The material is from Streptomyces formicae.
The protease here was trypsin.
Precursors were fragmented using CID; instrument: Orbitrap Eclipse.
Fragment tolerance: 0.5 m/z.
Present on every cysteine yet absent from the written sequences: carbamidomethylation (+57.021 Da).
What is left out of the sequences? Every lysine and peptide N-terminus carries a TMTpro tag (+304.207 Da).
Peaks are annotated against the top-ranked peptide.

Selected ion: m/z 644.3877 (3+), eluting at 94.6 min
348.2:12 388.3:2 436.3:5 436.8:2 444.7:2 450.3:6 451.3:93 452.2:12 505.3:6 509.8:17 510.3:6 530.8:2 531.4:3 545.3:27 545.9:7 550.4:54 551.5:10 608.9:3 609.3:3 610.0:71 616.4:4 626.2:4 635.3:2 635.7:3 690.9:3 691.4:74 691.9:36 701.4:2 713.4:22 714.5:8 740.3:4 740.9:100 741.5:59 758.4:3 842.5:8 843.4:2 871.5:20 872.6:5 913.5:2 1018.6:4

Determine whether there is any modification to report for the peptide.
No modification to report.

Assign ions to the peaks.
| m/z | ion |
|---|---|
| 451.3 | y1 |
| 550.4 | y2 |
| 713.4 | y3 |
| 842.5 | y4 |
| 913.5 | y5 |
| 530.8 | y6²⁺ |
| 505.3 | b2 |
| 701.4 | b4 |
| 758.4 | b5 |
| 871.5 | b6 |
| 436.3 | b6²⁺ |
| 1018.6 | b7 |
| 509.8 | b7²⁺ |
| 545.3 | b8²⁺ |
| 610.0 | b9²⁺ |
| 691.4 | b10²⁺ |
| 740.9 | b11²⁺ |
| 452.2 | y1+i |
| 551.5 | y2+i |
| 714.5 | y3+i |
| 843.4 | y4+i |
| 872.6 | b6+i |

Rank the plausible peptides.
TVPVGIFAEYVK
Probability correct: 0.99
Other possibilities: none found

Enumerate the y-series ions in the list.
y1, y2, y3, y4, y5 and y6.